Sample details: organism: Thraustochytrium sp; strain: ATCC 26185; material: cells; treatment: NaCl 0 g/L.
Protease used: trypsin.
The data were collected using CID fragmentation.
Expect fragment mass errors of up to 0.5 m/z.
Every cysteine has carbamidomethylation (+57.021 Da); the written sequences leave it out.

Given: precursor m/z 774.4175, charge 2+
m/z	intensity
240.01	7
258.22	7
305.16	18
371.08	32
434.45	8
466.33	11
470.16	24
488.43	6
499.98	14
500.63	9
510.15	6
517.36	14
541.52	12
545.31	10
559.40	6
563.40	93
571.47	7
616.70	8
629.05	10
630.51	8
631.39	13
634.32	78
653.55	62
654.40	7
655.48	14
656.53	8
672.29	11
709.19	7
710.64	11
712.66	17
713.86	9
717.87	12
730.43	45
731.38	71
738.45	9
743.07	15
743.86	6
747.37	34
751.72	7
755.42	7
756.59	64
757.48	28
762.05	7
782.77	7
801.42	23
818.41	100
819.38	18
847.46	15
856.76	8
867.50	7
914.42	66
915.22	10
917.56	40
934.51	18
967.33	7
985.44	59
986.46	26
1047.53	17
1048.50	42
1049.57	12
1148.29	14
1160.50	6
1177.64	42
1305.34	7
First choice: LEKEMVALAPSTMK (confidence 99%)
Modified residues: none; Mass error: +6.8 ppm; Intensity explained: 60%; Bonds covered: 10 of 13; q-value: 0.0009; Neutral mass: 1546.820 Da; Order not shown by the fragments: S11-K14
Labelled peaks: 371.08 is b3; 466.33 is y4; 545.31 is y5-18; 563.40 is y5; 631.39 is b5; 634.32 is y6; 653.55 is y12(2+); 717.87 is y13(2+); 730.43 is b6; 747.37 is y7; 801.42 is b7; 818.41 is y8; 819.38 is y8 iso1; 914.42 is b8; 917.56 is y9; 967.33 is b9-18; 985.44 is b9; 986.46 is b9 iso1; 1048.50 is y10; 1049.57 is y10 iso1; 1160.50 is y11-17; 1177.64 is y11